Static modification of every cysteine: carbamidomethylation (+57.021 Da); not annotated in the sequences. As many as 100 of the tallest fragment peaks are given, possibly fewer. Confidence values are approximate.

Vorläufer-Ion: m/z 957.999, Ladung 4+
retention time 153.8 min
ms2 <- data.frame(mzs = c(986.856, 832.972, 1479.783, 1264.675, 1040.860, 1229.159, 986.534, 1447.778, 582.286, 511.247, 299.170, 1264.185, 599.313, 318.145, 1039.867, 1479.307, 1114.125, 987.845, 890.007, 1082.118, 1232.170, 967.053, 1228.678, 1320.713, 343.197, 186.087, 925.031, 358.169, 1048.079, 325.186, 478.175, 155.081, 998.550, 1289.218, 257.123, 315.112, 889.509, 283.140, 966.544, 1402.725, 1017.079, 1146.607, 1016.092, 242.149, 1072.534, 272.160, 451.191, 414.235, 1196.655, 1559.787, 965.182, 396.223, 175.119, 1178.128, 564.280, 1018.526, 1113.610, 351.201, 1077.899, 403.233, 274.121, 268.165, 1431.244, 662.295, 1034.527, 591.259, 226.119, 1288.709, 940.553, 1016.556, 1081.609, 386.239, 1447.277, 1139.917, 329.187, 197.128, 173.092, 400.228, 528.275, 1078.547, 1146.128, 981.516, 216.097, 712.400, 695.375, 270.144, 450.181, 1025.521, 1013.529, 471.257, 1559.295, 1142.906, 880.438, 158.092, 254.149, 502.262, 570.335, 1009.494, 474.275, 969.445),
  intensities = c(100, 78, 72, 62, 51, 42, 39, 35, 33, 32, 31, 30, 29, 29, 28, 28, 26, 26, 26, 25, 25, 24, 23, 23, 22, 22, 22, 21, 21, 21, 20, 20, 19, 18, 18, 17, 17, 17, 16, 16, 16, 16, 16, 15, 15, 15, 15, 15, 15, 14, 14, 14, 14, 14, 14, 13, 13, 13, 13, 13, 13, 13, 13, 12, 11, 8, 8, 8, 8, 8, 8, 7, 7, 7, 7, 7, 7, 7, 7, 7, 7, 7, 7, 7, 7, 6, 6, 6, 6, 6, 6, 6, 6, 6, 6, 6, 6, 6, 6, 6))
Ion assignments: 158.092 y1-NH3, 175.119 y1, 226.119 internal PAG, 242.149 b3, 254.149 internal GIT-H2O, 257.123 internal ANA, 268.165 internal GIP, 272.160 internal GIT, 299.170 internal NAI, 315.112 internal CPG, 318.145 internal PGY, 325.186 b4-H2O, 343.197 b4, 358.169 internal TANA, 386.239 a5, 396.223 b5-H2O, 400.228 y4, 414.235 b5, 478.175 internal CPGY, 502.262 internal PGYIA, 511.247 b6-NH3, 528.275 b6, 570.335 y6, 582.286 b7-NH3, 599.313 b7, 695.375 b8-NH3, 712.400 b8, 832.972 y16 2+, 889.509 y17 2+, 890.007 y17 2+ isotope, 925.031 y18 2+, 940.553 y10, 986.534 y28 3+, 998.550 y19 2+, 1016.092 y20-CH4SO 2+, 1039.867 y29 3+, 1048.079 y20 2+, 1081.609 y21-CH4SO 2+, 1113.610 y21 2+, 1146.128 y22-CH4SO 2+, 1178.128 y22 2+, 1232.170 y24-CH4SO 2+, 1264.185 y24 2+, 1288.709 y25-CH4SO 2+, 1289.218 y25-CH4SO 2+ isotope, 1320.713 y25 2+, 1559.295 y29 2+, 1559.787 y29 2+ isotope
Suggested sequence: AGITANAICPGYIATEMVM[Oxidation]AIPEKVRDSIVAGIPAGR
How sure: confident, 98%
Molecular formula: C166H278N46O51S3; Monoisotopic mass: 3827.9736 Da; Cleavages seen: 20 of 36; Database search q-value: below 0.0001; Source protein: Acetoacetyl-CoA reductase (phbB, Q5LXA9); Species: Ruegeria pomeroyi; Measured neutral mass: 3827.967 Da

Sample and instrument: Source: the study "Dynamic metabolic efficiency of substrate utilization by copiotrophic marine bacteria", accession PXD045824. The study's record names Alteromonas macleodii and Ruegeria pomeroyi DSS-3. Two copiotrophic marine bacteria, Ruegeria pomeroyi DSS-3 and Alteromonas macleodii MIT1002, were grown in batch culture on glucose, acetate, or both at equal carbon equivalents. Growth, uptake, respiration and gene and protein expression were followed through the growth cycle to understand determinants of bacterial growth and carbon use efficiency. Proteomes of biological triplicates were measured by label-free LC-MS/MS. The proteins underwent trypsin digestion. Data were collected on Orbitrap Fusion.